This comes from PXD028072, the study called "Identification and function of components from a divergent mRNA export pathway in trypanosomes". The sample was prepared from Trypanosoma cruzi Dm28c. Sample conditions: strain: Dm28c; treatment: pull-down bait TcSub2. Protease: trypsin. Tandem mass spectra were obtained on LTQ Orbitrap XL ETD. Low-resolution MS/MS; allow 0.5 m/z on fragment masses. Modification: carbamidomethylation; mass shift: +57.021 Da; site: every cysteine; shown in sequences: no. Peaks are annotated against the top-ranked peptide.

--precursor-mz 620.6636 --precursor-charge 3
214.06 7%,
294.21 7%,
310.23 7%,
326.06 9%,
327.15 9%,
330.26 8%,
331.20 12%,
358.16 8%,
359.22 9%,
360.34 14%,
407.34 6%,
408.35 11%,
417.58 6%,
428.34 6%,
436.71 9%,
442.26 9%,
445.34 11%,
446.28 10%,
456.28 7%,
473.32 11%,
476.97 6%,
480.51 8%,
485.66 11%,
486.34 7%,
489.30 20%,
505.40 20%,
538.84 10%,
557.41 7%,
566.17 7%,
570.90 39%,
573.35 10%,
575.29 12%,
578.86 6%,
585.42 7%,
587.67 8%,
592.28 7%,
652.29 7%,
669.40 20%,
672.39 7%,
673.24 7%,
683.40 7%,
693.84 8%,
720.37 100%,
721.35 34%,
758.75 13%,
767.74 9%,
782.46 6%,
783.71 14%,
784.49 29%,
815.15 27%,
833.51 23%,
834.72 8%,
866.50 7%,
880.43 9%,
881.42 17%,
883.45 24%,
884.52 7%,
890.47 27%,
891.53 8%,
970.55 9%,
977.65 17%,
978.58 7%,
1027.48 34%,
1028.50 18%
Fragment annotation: 294.21 (y_2 +FK); 407.34 (y_3 +I); 720.37 (y_6 +TPD); 833.51 (y_7 +I); 890.47 (y_8 +G); 977.65 (y_9 +S); 489.30 (y_9²⁺); 538.84 (y_10²⁺ +V); 767.74 (y_14²⁺); 881.42 (y_16²⁺ +NI); 214.06 (b_2 +VN); 327.15 (b_3 +I); 456.28 (b_4 +E); 669.40 (b_6 +NV); 784.49 (b_7 +D); 883.45 (b_8 +V); 442.26 (b_8²⁺); 970.55 (b_9 +S); 485.66 (b_9²⁺); 1027.48 (b_10 +G); 570.90 (b_11²⁺ +I); 652.29 (b_6-NH3); 866.50 (b_8-NH3); 721.35 (y_6 iso1); 884.52 (b_8 iso1); 891.53 (y_8 iso1); 978.58 (y_9 iso1); 1028.50 (b_10 iso1)
Putative peptide: VNIENVDVSGITPDIFK
Estimated confidence: 0.99
Alternatives: none
PTMs: none; Formula: C83H134N20O28; Calculated mass: 1858.9676 Da; Precursor mass error: +0.7 ppm; Matched intensity: 60%; Bond coverage: 12 of 16; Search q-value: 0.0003